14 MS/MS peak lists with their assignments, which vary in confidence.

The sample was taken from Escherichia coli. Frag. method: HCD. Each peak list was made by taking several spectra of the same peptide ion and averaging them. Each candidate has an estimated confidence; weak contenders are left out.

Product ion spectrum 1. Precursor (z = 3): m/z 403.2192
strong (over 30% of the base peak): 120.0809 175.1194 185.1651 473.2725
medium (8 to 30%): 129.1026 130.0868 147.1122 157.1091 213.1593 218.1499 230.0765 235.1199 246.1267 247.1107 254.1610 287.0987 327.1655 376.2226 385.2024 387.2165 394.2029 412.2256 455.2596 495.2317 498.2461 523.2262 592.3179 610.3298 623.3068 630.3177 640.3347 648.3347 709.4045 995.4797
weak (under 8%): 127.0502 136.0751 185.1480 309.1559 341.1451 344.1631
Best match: IVGN[Deamidated]NVHPGTAK - 95%
Residues whose order the peaks leave open: I1-V2, G3-N4, G9-T10
Ions assigned:
y5: 473.2725
a2: 185.1651
y1-H2O: 129.1026
y1-NH3: 130.0868
int N[Deamidated]N: 230.0765
y1: 147.1122
y6: 610.3298
y5-H2O: 455.2596
y6-H2O: 592.3179
int GN[Deamidated]N: 287.0987
b4: 385.2024
int HP: 235.1199
int PGTA: 327.1655
y4: 376.2226
y2: 218.1499
y8^2: 412.2256
y7: 709.4045
y10^2: 498.2461
y10: 995.4797
b2: 213.1593

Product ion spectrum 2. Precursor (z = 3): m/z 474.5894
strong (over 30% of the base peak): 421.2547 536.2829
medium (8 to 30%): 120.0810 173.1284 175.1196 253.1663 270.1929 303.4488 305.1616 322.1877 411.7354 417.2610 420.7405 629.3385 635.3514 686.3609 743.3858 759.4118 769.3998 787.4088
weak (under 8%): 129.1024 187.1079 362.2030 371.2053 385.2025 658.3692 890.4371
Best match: IRFPN[Deamidated]GTVDVFR - 99%
Residues whose order the peaks leave open: I1-R2, P4-N5
Ions assigned:
y4: 536.2829
y3: 421.2547
y5: 635.3514
b7-H2O: 769.3998
b6: 686.3609
y1: 175.1196
y2: 322.1877
b3: 417.2610
b5: 629.3385
b7: 787.4088
imm(F): 120.0810
b2-NH3: 253.1663
b2: 270.1929
y2-NH3: 305.1616
a7: 759.4118
a6: 658.3692
b7-H2O^2: 385.2025
y8-H2O: 890.4371

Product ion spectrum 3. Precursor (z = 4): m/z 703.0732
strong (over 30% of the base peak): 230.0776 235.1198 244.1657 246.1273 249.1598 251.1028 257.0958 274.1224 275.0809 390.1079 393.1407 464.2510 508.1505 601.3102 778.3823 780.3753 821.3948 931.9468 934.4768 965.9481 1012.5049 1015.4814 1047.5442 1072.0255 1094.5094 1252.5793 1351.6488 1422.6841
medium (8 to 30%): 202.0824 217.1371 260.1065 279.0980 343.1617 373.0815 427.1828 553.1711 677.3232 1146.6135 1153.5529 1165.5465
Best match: IC[Carbamidomethyl]N[Deamidated]DYIVNEQHAVSAC[Carbamidomethyl]LGYHGYPK - 99%
Residues whose order the peaks leave open: I1-C2, N3-D4, N8-Q10, G18-Y19, G21-Y22, P23-K24
Ions assigned:
y18^2: 1015.4814
y7: 821.3948
b2: 274.1224
y2: 244.1657
y11: 1252.5793
y17^2: 965.9481
y8: 934.4768
y19^2: 1072.0255
y5: 601.3102
y12: 1351.6488
y4: 464.2510
a2: 246.1273
y14^2: 780.3753
y13: 1422.6841
int DY-CO: 251.1028
y9: 1094.5094
int DY: 279.0980
y18^3: 677.3232
int VNE: 343.1617
y20^2: 1153.5529
y10: 1165.5465

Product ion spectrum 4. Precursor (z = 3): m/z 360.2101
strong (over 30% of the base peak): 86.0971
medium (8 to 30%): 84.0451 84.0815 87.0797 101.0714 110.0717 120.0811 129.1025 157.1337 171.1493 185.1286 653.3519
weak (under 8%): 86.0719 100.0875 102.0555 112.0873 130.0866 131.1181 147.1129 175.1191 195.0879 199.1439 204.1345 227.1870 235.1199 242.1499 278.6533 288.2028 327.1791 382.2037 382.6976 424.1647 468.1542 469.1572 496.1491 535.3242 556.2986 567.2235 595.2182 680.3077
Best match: IALQPPHFR - 98%
Residues whose order the peaks leave open: I1-A2, L3-Q4, P6-F8
Ions assigned:
imm(L/I): 86.0971
imm(F): 120.0811
y5: 653.3519
a2: 157.1337
imm(Q): 101.0714
b2: 185.1286
imm(Q-NH3): 84.0451
imm(H): 110.0717
y4: 556.2986
y1: 175.1191
y5^2: 327.1791
int PH: 235.1199
int LQ: 242.1499
imm(R-NH3): 112.0873
y6-NH3^2: 382.6976
y4^2: 278.6533

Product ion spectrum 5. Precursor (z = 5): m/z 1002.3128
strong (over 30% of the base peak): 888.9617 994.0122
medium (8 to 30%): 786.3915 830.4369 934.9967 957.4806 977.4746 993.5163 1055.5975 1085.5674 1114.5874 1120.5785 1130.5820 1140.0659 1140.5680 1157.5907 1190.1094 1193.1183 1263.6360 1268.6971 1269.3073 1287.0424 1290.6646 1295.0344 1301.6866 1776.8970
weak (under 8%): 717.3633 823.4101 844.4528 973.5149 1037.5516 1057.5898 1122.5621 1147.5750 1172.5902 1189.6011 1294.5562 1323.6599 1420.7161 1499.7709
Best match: ILPPPPDVN[Deamidated]IM[Oxidation]PFEQASGHTIHTIASGPGFPEDLIHQALLTAAYSAR - 60% or something else - 40%
Ions assigned:
y20^2: 1085.5674
y22^2: 1157.5907
b16: 1776.8970
y17^2: 934.9967
b12: 1301.6866
y23^2: 1193.1183
b32^3: 1122.5621
b10: 1057.5898

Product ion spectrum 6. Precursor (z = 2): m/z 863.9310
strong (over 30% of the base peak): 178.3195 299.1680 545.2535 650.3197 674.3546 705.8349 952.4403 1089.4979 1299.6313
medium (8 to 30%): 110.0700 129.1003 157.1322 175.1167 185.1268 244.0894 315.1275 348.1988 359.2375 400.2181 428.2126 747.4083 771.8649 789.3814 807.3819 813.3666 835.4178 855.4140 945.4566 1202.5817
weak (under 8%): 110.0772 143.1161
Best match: IANEPLHYDWEALR - 99%
Residues whose order the peaks leave open: W10-E11, A12-L13
Ions assigned:
y10: 1299.6313
y7: 952.4403
y8: 1089.4979
y5: 674.3546
y8^2: 545.2535
y10^2: 650.3197
b3: 299.1680
y11-H2O^2: 705.8349
y6: 789.3814
y1: 175.1167
int NE: 244.0894
y13^2: 807.3819
y9: 1202.5817
imm(H): 110.0700
b2: 185.1268
y3: 359.2375
b4: 428.2126
y12^2: 771.8649
a4: 400.2181
a2: 157.1322
parent-NH3^2: 855.4140
int ANE: 315.1275
int PLH: 348.1988

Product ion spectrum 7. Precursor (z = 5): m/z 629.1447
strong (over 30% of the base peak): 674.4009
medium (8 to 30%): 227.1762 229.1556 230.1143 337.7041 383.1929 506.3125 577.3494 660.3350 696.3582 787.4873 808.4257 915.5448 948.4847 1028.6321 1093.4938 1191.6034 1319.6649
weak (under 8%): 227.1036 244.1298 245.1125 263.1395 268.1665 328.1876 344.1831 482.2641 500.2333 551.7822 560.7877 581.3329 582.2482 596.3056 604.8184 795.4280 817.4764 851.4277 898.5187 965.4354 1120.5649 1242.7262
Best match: IITDVHEPSQAQPVADVVDVIQLPAFLAR - 90%
Residues whose order the peaks leave open: T3-E7, P8-Q10, P13-D16, D19-V20, F26-R29
Ions assigned:
y6: 674.4009
y8: 915.5448
int PVAD: 383.1929
y7: 787.4873
y6^2: 337.7041
b12: 1319.6649
b2: 227.1762
y9: 1028.6321
b12^2: 660.3350
y5: 577.3494
y4: 506.3125
b11: 1191.6034
b7: 808.4257
b11^2: 596.3056
y11: 1242.7262
b10^2: 560.7877
int PVADV: 482.2641
b10-H2O^2: 551.7822
int PVA: 268.1665
b16^2: 851.4277
int EP: 227.1036
b10: 1120.5649
y8-NH3: 898.5187
int PVADVV: 581.3329
int DVI: 328.1876

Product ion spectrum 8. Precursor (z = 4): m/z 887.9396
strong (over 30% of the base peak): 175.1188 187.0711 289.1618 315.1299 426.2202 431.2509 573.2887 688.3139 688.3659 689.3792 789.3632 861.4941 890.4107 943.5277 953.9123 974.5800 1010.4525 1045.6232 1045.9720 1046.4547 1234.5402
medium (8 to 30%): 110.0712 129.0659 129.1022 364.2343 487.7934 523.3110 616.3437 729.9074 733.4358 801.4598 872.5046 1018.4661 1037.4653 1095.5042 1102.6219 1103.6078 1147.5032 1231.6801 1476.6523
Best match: ILHIQQQLAGEQVALSDEVNQSEQTTN[Deamidated]FHNR - 99%
Residues whose order the peaks leave open: I1-H3, I4-Q6, G10-E11, S16-V19, N20-Q21
Ions assigned:
y4: 573.2887
b7: 861.4941
y18^2: 1045.9720
b9: 1045.6232
y5: 688.3139
y16^2: 953.9123
b8: 974.5800
y17^2: 1010.4525
int GE: 187.0711
y1: 175.1188
y3: 426.2202
y10: 1234.5402
b7^2: 431.2509
y6: 789.3632
int GEQ: 315.1299
y7: 890.4107
y2: 289.1618
y12: 1476.6523
b3: 364.2343
b8^2: 487.7934
b11: 1231.6801
y19^2: 1095.5042
y8: 1018.4661
y18-NH3^2: 1037.4653
imm(H): 110.0712
b11^2: 616.3437
b6: 733.4358
b13^2: 729.9074
y9: 1147.5032
int AG: 129.0659
b9^2: 523.3110

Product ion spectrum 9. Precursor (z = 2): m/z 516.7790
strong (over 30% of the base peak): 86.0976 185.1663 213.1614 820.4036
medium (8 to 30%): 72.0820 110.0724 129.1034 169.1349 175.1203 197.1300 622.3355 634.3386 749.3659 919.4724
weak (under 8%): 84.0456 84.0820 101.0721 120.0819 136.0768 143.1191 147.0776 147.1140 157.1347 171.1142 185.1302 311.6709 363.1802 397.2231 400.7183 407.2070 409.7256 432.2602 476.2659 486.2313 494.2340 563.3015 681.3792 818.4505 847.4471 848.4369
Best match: IVADAMGSLR - 95% or IVADAM[Oxidation]GALR - 5%
Residues whose order the peaks leave open: G7-L9
Ions assigned (first sequence):
imm(L/I): 86.0976
a2: 185.1663
y8: 820.4036
b2: 213.1614
imm(V): 72.0820
y6: 634.3386
y7: 749.3659
y1: 175.1203
y9: 919.4724
y4: 432.2602
y5: 563.3015
int VA-CO: 143.1191
int VA: 171.1142

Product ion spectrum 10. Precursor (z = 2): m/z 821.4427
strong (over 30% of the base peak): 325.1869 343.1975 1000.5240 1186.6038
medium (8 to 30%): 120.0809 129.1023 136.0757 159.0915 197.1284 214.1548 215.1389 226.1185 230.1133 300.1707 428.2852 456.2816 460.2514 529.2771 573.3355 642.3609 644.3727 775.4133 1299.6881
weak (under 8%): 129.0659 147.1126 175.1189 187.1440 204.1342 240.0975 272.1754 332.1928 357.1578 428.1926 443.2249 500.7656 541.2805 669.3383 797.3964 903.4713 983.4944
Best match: ITQIWPQMALQQGK - 99%
Residues whose order the peaks leave open: I1-T2
Ions assigned:
y9: 1000.5240
b3-H2O: 325.1869
b3: 343.1975
y10: 1186.6038
b4: 456.2816
b2-H2O: 197.1284
int TQ: 230.1133
imm(W): 159.0915
y1-H2O: 129.1023
int IW: 300.1707
int PQ: 226.1185
b5: 642.3609
b2: 215.1389
y5: 573.3355
y4: 460.2514
y7: 775.4133
y6: 644.3727
int TQIW: 529.2771
a4: 428.2852
y11: 1299.6881
y9-NH3: 983.4944
int PQMALQ: 669.3383
y4-NH3: 443.2249
int IW-CO: 272.1754
int PQMA: 428.1926
y9^2: 500.7656
int PQMAL: 541.2805
y3: 332.1928
y2: 204.1342
y1: 147.1126
a2: 187.1440
int PQM: 357.1578
y8: 903.4713

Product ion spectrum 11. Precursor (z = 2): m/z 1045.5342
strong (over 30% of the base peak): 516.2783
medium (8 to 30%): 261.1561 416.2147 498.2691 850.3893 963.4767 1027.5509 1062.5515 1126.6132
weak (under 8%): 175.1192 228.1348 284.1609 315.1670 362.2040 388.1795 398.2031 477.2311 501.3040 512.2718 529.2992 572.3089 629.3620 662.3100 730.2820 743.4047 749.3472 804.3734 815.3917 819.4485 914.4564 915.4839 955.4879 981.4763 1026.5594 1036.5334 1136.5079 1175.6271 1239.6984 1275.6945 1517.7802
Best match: KADEKGADVLVLTSGQ[Deamidated]TDNK - 85% or KADEKGADVLVLTSGQTDN[Deamidated]K - 10%
Same sequence; the site is what is uncertain.
Residues whose order the peaks leave open: A2-D3, E4-K5, G6-D8, T13-Q16, T17-D18, N19-K20
Ions assigned (first sequence):
b10: 1027.5509
b19-H2O^2: 963.4767
y2: 261.1561
b11: 1126.6132
b5: 572.3089
b9: 914.4564
y19^2: 981.4763
b8: 815.3917
y4: 477.2311
b3: 315.1670
b12: 1239.6984
parent-H2O^2: 1036.5334
y12: 1275.6945

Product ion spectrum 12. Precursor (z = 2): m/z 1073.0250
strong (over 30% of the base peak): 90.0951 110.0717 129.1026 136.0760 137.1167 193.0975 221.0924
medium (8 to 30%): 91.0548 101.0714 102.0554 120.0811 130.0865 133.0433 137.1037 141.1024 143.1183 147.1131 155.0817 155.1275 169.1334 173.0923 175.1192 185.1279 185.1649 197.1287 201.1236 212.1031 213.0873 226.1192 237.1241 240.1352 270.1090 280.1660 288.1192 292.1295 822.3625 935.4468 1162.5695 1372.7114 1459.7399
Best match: KEQGNESPLNIIACENMVR - 90%
Residues whose order the peaks leave open: K1-E6, P8-L9, N10-I11, A13-V18
Ions assigned:
y1: 175.1192
y7: 822.3625
y12: 1372.7114
y8: 935.4468
imm(Q): 101.0714
b2-H2O: 240.1352
imm(E): 102.0554
y13: 1459.7399
y10: 1162.5695

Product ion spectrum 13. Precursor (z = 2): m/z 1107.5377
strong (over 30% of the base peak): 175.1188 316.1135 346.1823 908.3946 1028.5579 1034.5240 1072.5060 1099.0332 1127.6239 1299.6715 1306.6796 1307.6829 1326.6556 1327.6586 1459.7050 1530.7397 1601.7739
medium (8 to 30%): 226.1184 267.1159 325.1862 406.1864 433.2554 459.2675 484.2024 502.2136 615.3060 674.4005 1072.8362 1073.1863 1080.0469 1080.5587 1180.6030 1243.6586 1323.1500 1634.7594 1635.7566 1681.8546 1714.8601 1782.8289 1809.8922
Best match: IYRFPVSQSIDELMEAC[Carbamidomethyl]R - 90%
Residues whose order the peaks leave open: I1-R3, P5-D11, E12-E15, A16-C17
Ions assigned:
y7: 908.3946
b11 iso1: 1307.6829
b11: 1306.6796
y1: 175.1188
parent-NH3^2: 1099.0332
y3: 406.1864
y14 iso1: 1635.7566
b3: 433.2554
y14: 1634.7594

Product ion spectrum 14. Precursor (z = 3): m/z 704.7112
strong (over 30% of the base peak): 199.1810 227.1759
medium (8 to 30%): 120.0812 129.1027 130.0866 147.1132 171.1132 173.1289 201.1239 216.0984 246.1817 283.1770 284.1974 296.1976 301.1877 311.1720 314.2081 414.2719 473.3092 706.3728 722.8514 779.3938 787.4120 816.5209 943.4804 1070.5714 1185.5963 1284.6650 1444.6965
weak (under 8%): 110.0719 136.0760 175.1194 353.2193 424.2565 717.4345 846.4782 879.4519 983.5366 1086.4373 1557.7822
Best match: ILGASLLC[Carbamidomethyl]VDSHEMINIVK - 99%
Residues whose order the peaks leave open: S5-L6, M14-I15, N16-I17
Ions assigned:
a2: 199.1810
b2: 227.1759
y1: 147.1132
y2: 246.1817
y12: 1444.6965
y10: 1185.5963
b3: 284.1974
int GAS: 216.0984
int SLL-H2O: 296.1976
y1-H2O: 129.1027
y13^2: 779.3938
y17^2: 943.4804
y12^2: 722.8514
int SL: 201.1239
y11: 1284.6650
y4: 473.3092
y1-NH3: 130.0866
int LG: 171.1132
int SLL: 314.2081
y9: 1070.5714
int SL-CO: 173.1289
b5-H2O: 424.2565
y7: 846.4782
y15^2: 879.4519
y13: 1557.7822
y6: 717.4345
y8: 983.5366
imm(H): 110.0719